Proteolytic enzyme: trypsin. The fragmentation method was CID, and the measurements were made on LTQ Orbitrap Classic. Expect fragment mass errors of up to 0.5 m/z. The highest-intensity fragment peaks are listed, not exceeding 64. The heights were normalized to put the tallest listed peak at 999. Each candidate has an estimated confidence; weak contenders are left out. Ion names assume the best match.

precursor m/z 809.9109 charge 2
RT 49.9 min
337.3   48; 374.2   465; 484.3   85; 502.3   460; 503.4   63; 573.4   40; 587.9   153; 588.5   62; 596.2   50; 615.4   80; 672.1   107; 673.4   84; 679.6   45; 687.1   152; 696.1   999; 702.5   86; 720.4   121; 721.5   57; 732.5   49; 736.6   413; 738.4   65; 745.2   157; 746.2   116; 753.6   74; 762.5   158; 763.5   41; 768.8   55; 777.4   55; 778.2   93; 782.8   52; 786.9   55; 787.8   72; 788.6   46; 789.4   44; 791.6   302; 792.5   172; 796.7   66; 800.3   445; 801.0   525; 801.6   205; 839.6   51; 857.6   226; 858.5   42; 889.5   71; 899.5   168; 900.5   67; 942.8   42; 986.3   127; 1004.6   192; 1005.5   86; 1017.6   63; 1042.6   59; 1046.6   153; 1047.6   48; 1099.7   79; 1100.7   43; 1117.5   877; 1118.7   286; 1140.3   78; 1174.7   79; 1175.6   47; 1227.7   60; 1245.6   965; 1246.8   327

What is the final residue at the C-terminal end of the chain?
Glutamate, E.

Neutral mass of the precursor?
Take the m/z, subtract 1.00728, multiply what remains by 2, and you get 1617.807 Da.

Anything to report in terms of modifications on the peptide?
The answer is no.

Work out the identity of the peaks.
374.2 y3+, 484.3 y4-H2O+, 502.3 y4+, 503.4 y4+ 13C, 573.4 b5+, 587.9 y9++, 615.4 y5+, 672.1 b11++, 687.1 y11-H2O++, 696.1 y11++, 702.5 b6-H2O+, 720.4 b6+, 721.5 b6+ 13C, 736.6 b12++, 753.6 y12++, 762.5 y6+, 763.5 y6+ 13C, 801.0 prec-H2O++, 839.6 b7-H2O+, 857.6 b7+, 858.5 b7+ 13C, 899.5 y7+, 900.5 y7+ 13C, 1004.6 b8+, 1005.5 b8+ 13C, 1046.6 y8+, 1047.6 y8+ 13C, 1099.7 b9-H2O+, 1117.5 b9+, 1118.7 b9+ 13C, 1174.7 y9+, 1175.6 y9+ 13C, 1227.7 b10-H2O+, 1245.6 b10+, 1246.8 b10+ 13C

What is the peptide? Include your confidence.
1. IDTDKFHFIKPEE - 99%

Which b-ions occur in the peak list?
b5, b6, b7, b8, b9, b10, b11 and b12.

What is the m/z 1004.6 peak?
The annotation at m/z 1004.6 is b8+, which stands for the first 8 residues (IDTDKFHF), charge 1+.